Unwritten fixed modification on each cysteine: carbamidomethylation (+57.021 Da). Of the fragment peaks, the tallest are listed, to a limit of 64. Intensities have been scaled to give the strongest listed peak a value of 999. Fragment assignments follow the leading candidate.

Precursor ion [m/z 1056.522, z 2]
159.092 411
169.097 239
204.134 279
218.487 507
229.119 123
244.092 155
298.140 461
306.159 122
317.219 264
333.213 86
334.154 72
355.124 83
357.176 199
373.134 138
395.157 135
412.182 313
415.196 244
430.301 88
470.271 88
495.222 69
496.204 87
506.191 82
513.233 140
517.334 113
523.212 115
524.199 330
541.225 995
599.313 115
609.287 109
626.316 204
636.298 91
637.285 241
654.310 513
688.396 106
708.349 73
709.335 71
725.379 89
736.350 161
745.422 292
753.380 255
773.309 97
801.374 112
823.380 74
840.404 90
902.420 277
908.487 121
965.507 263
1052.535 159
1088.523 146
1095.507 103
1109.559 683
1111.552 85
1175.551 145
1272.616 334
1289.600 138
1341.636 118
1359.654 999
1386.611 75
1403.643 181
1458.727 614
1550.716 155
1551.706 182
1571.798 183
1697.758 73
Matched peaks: 204.134 (y2) | 317.219 (y3) | 430.301 (y4) | 517.334 (y5) | 688.396 (y7) | 745.422 (y8) | 908.487 (y9) | 965.507 (y10) | 1052.535 (y11) | 1109.559 (y12) | 1272.616 (y13) | 1359.654 (y14) | 1458.727 (y15) | 1571.798 (y16) | 169.097 (b2) | 298.140 (b3) | 412.182 (b4) | 541.225 (b5) | 654.310 (b6) | 753.380 (b7) | 840.404 (b8) | 1341.636 (y14-H2O) | 395.157 (b4-NH3) | 523.212 (b5-H2O) | 524.199 (b5-NH3) | 636.298 (b6-H2O) | 637.285 (b6-NH3) | 736.350 (b7-NH3) | 823.380 (b8-NH3) | 513.233 (a5) | 626.316 (a6) | 725.379 (a7) | 244.092 (EN internal) | 355.124 (ENE-H2O internal) | 357.176 (NEI internal) | 373.134 (ENE internal)
Shortlist:
1) PAENEIVSYGSGYGGNSLLGK | 0.99
Modifications: none; Theoretical neutral mass: 2111.0171 Da; Share of listed intensity explained: 71%; Cleavages seen: 17 of 20; Stretches of unproven order: P1-A2, G15-N16, G20-K21

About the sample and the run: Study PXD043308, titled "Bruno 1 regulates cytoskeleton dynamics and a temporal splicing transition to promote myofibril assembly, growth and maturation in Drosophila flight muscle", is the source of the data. Sample origin: Drosophila melanogaster. Recorded for this sample: material: flight muscle. Protein digestion was performed with trypsin. These are HCD spectra acquired on Q Exactive HF.